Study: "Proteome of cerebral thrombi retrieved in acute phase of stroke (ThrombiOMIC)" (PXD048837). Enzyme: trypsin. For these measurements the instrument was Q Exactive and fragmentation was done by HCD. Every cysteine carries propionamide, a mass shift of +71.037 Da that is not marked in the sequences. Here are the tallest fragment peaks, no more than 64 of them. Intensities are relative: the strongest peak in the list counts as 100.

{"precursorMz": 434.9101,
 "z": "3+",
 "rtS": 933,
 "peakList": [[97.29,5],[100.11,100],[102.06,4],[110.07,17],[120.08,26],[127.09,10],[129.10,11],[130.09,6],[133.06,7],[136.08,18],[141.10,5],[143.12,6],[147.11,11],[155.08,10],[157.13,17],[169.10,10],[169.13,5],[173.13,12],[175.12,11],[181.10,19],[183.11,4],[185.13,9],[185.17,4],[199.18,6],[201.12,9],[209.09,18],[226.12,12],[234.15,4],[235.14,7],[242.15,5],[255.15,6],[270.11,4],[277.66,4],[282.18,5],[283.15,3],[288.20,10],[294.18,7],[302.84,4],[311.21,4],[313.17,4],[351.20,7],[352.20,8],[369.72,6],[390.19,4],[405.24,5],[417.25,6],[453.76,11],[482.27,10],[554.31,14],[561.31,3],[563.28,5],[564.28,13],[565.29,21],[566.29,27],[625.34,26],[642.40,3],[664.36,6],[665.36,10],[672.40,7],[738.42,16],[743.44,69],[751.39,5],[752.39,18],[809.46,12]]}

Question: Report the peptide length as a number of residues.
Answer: Peptide length = 12 residues.

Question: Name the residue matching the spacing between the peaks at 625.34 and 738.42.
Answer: Taking the difference yields 113.08, in agreement with leucine or isoleucine (L/I), residue mass 113.08.

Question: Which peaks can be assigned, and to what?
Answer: y1 (175.12); y2 (288.20); y3 (417.25); y4 (554.31); y4++ (277.66); y5 (625.34); y5++ (313.17); y6 (738.42); y6++ (369.72); y7 (809.46); y7++ (405.24); y8++ (453.76); y9++ (482.27); b2-H2O (209.09); a1 (102.06); internal GPA (226.12); internal PAL (282.18); H immonium (110.07)

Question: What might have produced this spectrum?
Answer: EPLGPALAHELR
Conf.: 0.99

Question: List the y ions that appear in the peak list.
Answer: y1, y2, y3, y4, y5, y6, y7, y8 and y9.

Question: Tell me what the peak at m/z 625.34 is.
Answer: Ion: y5. m/z: 625.34. Corresponds to the last 5 residues (AHELR), charge 1+.

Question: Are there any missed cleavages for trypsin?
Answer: Zero.

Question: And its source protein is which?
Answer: Methanethiol oxidase (SELENBP1, Q13228), residues 449 to 460.